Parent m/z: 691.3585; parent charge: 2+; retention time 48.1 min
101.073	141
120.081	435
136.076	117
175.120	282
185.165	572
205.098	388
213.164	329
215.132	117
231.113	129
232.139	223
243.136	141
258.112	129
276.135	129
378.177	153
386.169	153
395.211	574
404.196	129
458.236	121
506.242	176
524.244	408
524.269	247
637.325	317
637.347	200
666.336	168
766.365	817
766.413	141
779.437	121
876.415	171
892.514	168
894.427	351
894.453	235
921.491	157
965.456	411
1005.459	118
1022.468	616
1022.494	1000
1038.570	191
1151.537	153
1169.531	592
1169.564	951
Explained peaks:
y9	1022.49
y10	1169.56
y6	766.37
y3	395.21
a2	185.17
Imm-F	120.08
y8	965.46
y4	524.24
int FG	205.10
y7	894.43
b2	213.16
y5	637.33
y1	175.12
y2	232.14
y4-H2O	506.24
y7-H2O	876.42
y3-NH3	378.18
y10-H2O	1151.54
int FGA	276.14
y9-NH3	1005.46
Imm-Y	136.08
Proposed peptides:
#1 LVFGAQEIEYGR | 0.99
Modified residues: none | Molecular formula: C63H96N16O19 | Mass error: -1.0 ppm | Explained intensity: 67% | Cleavages seen: 10 of 11 | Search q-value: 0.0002 | From protein: Acrosin (Acr, P23578) | Order not shown by the fragments: L1-V2

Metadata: The sample derives from Mus musculus. Sample details: material: testis; genotype: PRSS37-EGFP knock-in heterozygous; extract: anti-GFP immunoprecipitation. Digestion protease: trypsin. Acquisition was done on TripleTOF 5600.